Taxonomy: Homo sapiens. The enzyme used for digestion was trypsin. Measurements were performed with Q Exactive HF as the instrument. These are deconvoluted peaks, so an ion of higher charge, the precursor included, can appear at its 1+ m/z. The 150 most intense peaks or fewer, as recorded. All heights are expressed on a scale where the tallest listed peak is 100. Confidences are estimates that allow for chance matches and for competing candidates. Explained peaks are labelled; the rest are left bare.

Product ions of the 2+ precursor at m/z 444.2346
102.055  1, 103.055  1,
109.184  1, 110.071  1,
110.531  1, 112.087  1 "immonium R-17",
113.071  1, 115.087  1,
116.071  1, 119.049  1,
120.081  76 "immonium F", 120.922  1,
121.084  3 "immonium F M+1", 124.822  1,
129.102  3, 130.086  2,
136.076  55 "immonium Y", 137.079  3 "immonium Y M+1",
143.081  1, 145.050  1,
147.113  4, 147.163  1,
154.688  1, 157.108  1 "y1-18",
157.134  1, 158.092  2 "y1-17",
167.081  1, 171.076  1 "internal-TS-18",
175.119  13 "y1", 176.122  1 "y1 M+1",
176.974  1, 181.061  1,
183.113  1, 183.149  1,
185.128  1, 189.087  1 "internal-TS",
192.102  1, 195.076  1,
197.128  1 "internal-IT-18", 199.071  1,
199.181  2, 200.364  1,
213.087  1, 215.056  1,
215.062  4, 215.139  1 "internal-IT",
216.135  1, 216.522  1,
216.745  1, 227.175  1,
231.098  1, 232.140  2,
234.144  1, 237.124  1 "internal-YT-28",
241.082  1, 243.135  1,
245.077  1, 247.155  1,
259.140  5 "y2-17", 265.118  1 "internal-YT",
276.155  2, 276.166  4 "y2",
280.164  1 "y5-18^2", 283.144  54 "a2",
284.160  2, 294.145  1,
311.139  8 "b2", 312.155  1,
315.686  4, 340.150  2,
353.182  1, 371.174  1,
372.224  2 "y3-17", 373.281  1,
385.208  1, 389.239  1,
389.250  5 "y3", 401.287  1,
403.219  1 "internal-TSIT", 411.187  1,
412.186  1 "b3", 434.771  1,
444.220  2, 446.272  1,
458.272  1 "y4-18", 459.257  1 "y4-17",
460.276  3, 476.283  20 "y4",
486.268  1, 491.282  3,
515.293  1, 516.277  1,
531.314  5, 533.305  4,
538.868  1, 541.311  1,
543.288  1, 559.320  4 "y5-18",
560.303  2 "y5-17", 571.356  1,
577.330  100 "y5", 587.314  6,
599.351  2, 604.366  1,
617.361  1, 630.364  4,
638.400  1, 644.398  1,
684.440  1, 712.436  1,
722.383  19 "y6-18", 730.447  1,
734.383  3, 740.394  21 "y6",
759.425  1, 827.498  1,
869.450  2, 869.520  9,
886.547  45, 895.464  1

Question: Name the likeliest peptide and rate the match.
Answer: FYTSITR - 0.99